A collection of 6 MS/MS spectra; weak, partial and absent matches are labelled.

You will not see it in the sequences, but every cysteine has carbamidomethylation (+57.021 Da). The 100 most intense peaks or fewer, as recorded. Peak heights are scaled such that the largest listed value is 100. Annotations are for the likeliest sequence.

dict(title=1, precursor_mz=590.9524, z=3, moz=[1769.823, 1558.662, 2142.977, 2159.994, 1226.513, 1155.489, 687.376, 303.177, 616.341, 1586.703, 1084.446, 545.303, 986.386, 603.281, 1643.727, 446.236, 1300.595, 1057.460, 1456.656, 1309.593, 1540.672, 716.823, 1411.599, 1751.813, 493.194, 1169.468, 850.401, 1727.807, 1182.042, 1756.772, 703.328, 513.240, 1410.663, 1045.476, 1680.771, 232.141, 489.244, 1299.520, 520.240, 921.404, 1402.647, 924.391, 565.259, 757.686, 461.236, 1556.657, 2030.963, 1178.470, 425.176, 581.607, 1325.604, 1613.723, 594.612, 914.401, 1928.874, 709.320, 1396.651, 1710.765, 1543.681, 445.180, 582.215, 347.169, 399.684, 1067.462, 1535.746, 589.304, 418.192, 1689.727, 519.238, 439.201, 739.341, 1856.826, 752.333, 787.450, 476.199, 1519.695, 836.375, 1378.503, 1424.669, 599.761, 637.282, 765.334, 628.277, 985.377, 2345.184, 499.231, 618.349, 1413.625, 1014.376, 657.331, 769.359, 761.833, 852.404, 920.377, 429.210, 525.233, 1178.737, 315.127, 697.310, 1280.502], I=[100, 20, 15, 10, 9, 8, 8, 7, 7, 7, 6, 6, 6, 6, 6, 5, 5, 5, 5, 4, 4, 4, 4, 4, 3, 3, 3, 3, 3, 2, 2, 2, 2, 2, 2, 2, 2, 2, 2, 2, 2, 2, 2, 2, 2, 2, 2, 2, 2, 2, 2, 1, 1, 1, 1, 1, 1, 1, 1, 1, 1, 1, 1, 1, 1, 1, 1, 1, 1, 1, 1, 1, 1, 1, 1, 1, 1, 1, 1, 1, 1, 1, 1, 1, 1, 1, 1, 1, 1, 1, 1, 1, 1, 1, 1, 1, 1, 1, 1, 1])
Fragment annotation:
  232.141 y2 +GR
  347.169 y3 +D
  446.236 y4 +V
  545.303 y5 +V
  616.341 y6 +A
  687.376 y7 +A
  1169.468 y11
  1411.599 y13 +LE
  1558.662 y14 +F
  836.375 y15²⁺ +I
  985.377 b8
  1084.446 b9 +V
  1155.489 b10 +A
  1226.513 b11 +A
  1325.604 b12 +V
  1424.669 b13 +V
  429.210 y4-NH3
  1280.502 y12-H2O
  697.310 y13-H2O²⁺
  1540.672 y14-H2O
Ranked matches:
1. VIFLEDDDVAAVVDGR plus a potassium ion in place of a proton (+37.956 Da), site not determined (confidence 90%)
From protein: Glutamine--fructose-6-phosphate aminotransferase [isomerizing] 1 (GFPT1, Q06210)

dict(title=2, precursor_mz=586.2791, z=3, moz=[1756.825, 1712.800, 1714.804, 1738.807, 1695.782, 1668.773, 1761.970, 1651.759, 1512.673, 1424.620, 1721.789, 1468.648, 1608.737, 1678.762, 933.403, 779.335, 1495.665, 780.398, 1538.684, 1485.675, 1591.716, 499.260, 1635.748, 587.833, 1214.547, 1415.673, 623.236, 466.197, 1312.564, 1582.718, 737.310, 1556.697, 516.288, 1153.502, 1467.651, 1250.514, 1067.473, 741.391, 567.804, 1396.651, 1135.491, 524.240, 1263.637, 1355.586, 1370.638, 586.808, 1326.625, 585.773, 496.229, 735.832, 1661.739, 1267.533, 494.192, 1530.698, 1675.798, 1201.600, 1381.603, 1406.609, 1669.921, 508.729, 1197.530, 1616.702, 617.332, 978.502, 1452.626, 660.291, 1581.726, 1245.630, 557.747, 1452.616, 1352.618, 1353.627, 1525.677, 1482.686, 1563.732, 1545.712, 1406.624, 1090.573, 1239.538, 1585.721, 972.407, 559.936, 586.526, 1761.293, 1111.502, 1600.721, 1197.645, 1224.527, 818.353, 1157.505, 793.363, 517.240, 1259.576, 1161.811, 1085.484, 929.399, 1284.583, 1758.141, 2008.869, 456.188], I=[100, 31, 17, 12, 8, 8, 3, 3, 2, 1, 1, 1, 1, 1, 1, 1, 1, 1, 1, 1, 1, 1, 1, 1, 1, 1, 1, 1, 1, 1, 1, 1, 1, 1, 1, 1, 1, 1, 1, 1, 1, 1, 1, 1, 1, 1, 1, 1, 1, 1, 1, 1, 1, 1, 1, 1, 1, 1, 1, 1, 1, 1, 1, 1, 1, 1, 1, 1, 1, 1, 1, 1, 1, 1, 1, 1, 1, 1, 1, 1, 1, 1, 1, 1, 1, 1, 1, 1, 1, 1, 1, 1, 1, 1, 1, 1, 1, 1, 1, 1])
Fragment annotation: -
Ranked matches: unassigned

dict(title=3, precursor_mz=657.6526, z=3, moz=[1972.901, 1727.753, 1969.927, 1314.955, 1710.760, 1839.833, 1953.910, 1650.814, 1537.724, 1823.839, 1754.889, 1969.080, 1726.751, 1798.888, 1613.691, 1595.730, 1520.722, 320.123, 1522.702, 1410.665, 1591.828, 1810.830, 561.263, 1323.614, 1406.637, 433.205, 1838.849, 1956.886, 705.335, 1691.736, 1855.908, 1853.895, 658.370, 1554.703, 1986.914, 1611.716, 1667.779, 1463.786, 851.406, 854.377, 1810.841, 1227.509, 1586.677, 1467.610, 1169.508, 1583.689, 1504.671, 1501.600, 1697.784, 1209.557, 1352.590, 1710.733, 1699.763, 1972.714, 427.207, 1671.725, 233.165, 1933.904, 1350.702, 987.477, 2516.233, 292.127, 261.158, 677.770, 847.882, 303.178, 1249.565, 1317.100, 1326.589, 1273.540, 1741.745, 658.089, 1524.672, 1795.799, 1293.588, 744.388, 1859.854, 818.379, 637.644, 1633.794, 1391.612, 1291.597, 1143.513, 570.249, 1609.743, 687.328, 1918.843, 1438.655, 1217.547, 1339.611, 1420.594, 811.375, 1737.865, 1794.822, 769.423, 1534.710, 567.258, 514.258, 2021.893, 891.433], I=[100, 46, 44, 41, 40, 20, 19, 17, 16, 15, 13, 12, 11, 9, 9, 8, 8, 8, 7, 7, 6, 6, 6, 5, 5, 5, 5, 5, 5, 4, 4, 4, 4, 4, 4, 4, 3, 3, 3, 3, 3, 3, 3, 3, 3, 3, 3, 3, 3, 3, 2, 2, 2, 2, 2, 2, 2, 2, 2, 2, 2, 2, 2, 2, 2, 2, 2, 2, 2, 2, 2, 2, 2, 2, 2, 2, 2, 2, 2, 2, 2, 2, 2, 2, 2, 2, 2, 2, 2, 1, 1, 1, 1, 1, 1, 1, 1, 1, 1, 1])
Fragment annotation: -
Ranked matches: unknown

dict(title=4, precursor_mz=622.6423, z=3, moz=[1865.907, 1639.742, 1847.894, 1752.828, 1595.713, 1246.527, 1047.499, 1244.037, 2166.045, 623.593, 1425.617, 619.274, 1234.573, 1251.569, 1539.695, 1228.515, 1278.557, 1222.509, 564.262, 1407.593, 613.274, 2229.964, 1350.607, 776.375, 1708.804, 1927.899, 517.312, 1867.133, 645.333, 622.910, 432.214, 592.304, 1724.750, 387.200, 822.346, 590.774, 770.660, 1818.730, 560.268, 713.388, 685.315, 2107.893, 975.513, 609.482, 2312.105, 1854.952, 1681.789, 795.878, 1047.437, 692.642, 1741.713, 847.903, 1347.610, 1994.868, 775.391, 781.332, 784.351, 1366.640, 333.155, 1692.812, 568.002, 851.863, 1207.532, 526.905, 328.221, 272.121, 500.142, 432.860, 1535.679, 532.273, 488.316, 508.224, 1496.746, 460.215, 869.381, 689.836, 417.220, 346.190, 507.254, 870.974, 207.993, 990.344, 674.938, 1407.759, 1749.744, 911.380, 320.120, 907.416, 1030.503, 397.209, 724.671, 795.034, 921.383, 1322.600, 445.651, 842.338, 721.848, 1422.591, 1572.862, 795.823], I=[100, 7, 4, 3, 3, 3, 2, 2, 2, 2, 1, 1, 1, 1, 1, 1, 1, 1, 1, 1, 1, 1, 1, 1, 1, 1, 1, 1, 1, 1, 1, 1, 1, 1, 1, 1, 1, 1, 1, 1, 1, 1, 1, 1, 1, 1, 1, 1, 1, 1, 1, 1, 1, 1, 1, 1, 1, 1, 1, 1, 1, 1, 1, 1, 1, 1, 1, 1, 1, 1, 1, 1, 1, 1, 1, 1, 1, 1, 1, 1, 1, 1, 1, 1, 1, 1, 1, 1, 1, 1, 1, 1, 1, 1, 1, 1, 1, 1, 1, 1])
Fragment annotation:
  517.312 y4
  1425.617 y12
  1639.742 y14 +TI
  1752.828 y15 +I
  328.221 b3 +LIT
  1047.499 b9
  1207.532 b10 +C
  1278.557 b11 +A
  387.200 y3-NH3
  507.254 y9-H2O²⁺
  564.262 y10-H2O²⁺
  1407.593 y12-H2O
  1865.907 parent
Ranked matches:
1. LITIEINPDCAAITQR with a calcium ion in place of two protons (+37.947 Da) (unlocalised) (confidence 40%)

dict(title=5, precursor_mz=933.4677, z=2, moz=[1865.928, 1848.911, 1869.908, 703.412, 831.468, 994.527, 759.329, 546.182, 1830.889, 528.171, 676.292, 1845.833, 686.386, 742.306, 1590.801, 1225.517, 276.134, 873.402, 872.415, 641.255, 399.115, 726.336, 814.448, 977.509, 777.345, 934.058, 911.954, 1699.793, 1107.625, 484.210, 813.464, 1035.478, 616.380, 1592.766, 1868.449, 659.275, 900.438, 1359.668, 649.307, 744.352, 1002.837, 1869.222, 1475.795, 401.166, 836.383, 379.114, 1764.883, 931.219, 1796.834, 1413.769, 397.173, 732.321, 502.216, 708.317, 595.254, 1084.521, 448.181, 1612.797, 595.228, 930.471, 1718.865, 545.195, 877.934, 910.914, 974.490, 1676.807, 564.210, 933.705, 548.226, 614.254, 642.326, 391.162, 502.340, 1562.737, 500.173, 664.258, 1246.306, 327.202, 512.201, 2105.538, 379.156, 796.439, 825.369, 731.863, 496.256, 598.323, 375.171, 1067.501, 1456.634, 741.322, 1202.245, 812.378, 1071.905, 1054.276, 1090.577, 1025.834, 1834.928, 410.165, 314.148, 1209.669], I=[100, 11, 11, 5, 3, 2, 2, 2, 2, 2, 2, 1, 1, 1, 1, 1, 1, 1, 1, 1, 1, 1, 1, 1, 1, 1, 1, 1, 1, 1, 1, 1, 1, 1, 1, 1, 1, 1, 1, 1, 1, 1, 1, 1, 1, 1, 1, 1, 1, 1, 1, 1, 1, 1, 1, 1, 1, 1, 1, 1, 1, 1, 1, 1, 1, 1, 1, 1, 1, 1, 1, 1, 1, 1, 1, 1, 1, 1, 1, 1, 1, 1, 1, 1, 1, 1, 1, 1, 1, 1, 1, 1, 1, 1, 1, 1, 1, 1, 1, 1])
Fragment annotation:
  502.340 y4
  616.380 y5 +N
  703.412 y6 +S
  831.468 y7 +Q
  994.527 y8 +Y
  1107.625 y9 +L
  1475.795 y13
  1590.801 y14 +D
  1718.865 y15 +Q
  276.134 b2 +FQ
  391.162 b3 +D
  448.181 b4 +G
  676.292 b6 +DL
  759.329 b7 +T[-18.0106]
  872.415 b8 +L
  1035.478 b9 +Y
  686.386 y6-NH3
  813.464 y7-H2O
  814.448 y7-NH3
  977.509 y8-NH3
  1090.577 y9-NH3
  545.195 b5-H2O
  546.182 b5-NH3
  741.322 b7-H2O
  742.306 b7-NH3
  1865.928 parent
Ranked matches:
1. FQDGDLT[-18.0106]LYQSNTILR (confidence 35%)

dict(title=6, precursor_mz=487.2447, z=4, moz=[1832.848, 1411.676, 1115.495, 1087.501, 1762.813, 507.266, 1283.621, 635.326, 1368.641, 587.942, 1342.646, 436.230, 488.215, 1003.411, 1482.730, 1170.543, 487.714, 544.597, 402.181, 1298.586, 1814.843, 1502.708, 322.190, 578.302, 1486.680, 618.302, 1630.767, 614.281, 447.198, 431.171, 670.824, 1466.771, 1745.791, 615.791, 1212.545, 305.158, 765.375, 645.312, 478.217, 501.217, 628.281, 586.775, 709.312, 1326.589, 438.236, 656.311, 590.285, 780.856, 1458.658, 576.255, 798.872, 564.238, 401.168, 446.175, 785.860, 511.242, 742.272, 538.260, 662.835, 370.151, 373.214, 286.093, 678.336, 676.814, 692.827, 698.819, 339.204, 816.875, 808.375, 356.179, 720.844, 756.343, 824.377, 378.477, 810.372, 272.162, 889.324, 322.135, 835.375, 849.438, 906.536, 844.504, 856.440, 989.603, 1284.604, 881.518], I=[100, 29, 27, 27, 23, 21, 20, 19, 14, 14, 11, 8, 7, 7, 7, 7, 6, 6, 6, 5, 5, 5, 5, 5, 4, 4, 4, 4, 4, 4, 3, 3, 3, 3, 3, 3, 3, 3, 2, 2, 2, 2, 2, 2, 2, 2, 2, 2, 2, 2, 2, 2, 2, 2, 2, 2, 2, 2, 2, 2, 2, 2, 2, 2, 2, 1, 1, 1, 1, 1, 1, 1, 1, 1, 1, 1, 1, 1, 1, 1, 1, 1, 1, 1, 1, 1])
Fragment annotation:
  322.190 y2 +FR
  436.230 y3 +N
  507.266 y4 +A
  578.302 y5 +A
  635.326 y6 +G
  1502.708 y13
  1630.767 y14 +Q
  1832.848 y16 +AM
  889.324 b7
  1115.495 b9 +IL
  1212.545 b10 +P
  1368.641 b12 +VG
  305.158 y2-NH3
  618.302 y6-NH3
  1814.843 y16-H2O
  1087.501 a9
Ranked matches:
1. LAMQEFMILPVGAANFR with a potassium ion in place of a proton (+37.956 Da) (unlocalised) (confidence 90%)
From protein: Alpha-enolase (ENO1, P06733)

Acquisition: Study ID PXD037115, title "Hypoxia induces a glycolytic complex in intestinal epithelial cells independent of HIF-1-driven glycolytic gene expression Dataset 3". Sampled organism(s): Homo sapiens. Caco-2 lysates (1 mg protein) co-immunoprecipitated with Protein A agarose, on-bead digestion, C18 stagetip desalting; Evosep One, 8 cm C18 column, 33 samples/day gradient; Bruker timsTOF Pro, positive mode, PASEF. The proteins were cleaved with trypsin. Peaks come from MaxQuant's processed lists, in which most multiply charged fragments are given as 1+.